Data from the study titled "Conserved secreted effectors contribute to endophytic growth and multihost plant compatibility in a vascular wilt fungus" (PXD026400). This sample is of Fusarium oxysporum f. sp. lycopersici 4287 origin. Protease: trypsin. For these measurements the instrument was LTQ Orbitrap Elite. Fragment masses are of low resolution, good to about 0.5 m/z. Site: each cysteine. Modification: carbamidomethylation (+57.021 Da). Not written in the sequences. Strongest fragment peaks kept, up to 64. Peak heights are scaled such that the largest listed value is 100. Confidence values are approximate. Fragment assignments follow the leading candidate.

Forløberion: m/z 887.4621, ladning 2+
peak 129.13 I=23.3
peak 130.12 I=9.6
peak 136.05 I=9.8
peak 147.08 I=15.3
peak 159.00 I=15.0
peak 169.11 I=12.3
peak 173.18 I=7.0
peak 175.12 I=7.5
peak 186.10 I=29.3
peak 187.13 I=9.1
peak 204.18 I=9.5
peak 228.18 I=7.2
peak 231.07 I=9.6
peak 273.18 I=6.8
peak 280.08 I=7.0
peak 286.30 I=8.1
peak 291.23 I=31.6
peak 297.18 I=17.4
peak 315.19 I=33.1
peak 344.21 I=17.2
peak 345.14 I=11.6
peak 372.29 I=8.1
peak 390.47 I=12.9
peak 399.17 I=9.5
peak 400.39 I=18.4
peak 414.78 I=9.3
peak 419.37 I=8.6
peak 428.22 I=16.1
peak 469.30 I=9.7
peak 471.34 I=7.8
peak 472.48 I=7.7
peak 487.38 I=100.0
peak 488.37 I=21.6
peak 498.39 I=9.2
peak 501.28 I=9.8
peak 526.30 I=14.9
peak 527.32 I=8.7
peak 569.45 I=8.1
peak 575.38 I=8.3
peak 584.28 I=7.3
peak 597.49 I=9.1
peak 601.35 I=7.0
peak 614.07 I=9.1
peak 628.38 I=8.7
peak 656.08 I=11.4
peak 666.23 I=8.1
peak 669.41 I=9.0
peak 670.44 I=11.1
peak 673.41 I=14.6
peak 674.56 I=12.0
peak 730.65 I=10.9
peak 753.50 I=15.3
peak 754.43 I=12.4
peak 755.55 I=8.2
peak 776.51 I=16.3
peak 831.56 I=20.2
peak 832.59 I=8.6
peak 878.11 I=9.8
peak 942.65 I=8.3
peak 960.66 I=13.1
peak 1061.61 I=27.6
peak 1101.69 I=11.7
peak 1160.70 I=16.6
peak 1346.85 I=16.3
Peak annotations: 147.08 is y1 +K | 204.18 is y2 +G | 291.23 is y3 +S | 487.38 is y5 +PV | 673.41 is y6 +W | 831.56 is y8 +TG | 960.66 is y9 +E | 1061.61 is y10 +T | 1160.70 is y11 +V | 1346.85 is y12 +W | 186.10 is b2 +GK | 315.19 is b3 +E | 428.22 is b4 +I | 1101.69 is b10 | 129.13 is y1-H2O | 273.18 is y3-H2O | 372.29 is y4-H2O | 469.30 is y5-H2O | 169.11 is b2-NH3 | 297.18 is b3-H2O | 400.39 is a4 | 730.65 is y13 2+ or y7 | 488.37 is y5 13C | 832.59 is y8 13C
Best match: GKEIWVTETGWPVSGK
Match confidence: firm
Modifications: none | Elemental formula: C82H124N20O24 | Monoisotopic mass: 1772.9097 Da | Precursor mass error: -0.0 ppm | Explained intensity: 55% | Bonds covered: 12 of 15 | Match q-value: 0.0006 | Taxon: Fusarium oxysporum | Order not fixed by the main ion series: G1-K2, T9-G10, P12-V13